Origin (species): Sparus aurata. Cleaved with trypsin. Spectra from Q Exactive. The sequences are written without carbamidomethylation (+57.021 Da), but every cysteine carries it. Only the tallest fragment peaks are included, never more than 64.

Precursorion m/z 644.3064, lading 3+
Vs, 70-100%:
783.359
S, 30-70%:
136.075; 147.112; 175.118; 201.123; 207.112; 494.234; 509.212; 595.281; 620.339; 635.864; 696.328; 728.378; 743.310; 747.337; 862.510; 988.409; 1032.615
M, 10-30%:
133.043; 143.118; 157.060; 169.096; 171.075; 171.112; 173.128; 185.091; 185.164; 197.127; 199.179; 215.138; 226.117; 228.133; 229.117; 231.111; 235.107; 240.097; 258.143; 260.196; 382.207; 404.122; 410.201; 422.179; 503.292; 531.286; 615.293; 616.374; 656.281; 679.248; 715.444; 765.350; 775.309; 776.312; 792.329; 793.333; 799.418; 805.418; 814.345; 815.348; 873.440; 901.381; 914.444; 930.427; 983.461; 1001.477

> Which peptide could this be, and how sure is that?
{"KLEDEIADSFSTTGFDR": "near certain, 99%"}

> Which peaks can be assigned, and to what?
175.118 is y1, 494.234 is y4, 595.281 is y5, 696.328 is y6, 783.359 is y7, 930.427 is y8, 615.293 is b5, 728.378 is b6, 799.418 is b7, 914.444 is b8, 1001.477 is b9, 765.350 is y7-18, 983.461 is b9-18